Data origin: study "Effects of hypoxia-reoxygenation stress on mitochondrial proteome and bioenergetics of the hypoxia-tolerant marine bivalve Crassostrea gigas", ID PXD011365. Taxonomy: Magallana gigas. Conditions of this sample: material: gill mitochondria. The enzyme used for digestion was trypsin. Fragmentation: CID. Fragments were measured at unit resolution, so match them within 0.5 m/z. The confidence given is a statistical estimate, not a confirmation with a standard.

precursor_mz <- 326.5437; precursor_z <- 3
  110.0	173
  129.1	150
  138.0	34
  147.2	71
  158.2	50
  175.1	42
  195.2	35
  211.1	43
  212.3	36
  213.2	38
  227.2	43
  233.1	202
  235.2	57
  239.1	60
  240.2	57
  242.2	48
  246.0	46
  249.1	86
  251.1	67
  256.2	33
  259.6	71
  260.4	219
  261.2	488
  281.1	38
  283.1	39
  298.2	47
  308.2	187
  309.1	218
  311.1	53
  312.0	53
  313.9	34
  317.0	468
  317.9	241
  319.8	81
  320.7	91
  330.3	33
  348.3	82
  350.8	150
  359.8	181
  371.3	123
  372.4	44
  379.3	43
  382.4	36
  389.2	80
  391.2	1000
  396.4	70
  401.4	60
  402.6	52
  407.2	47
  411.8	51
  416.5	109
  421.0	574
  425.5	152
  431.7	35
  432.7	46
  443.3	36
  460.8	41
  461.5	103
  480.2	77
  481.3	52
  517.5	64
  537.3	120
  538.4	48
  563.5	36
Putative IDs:
- HPLIKELK 99%
Molecular formula: C46H80N12O11
Precursor mass error: +2.4 ppm
Explained intensity: 31%
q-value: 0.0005
Precursor neutral mass: 976.609 Da
Explained peaks:
  110.0	173 imm(H)
  129.1	150 y1-H2O
  138.0	34 ?
  147.2	71 y1
  158.2	50 ?
  175.1	42 ?
  195.2	35 ?
  211.1	43 ?
  212.3	36 ?
  213.2	38 ?
  227.2	43 ?
  233.1	202 ?
  235.2	57 b2
  239.1	60 ?
  240.2	57 ?
  242.2	48 ?
  246.0	46 ?
  249.1	86 ?
  251.1	67 ?
  256.2	33 ?
  259.6	71 ?
  260.4	219 y2
  261.2	488 ?
  281.1	38 ?
  283.1	39 ?
  298.2	47 ?
  308.2	187 ?
  309.1	218 ?
  311.1	53 ?
  312.0	53 ?
  313.9	34 ?
  317.0	468 ?
  317.9	241 ?
  319.8	81 ?
  320.7	91 parent-H2O+++
  330.3	33 ?
  348.3	82 b3
  350.8	150 b6-H2O++
  359.8	181 b6++
  371.3	123 y3-H2O
  372.4	44 ?
  379.3	43 ?
  382.4	36 ?
  389.2	80 y3
  391.2	1000 ?
  396.4	70 ?
  401.4	60 ?
  402.6	52 ?
  407.2	47 ?
  411.8	51 ?
  416.5	109 b7++
  421.0	574 y7++
  425.5	152 ?
  431.7	35 ?
  432.7	46 ?
  443.3	36 ?
  460.8	41 ?
  461.5	103 b4
  480.2	77 ?
  481.3	52 ?
  517.5	64 y4
  537.3	120 ?
  538.4	48 ?
  563.5	36 ?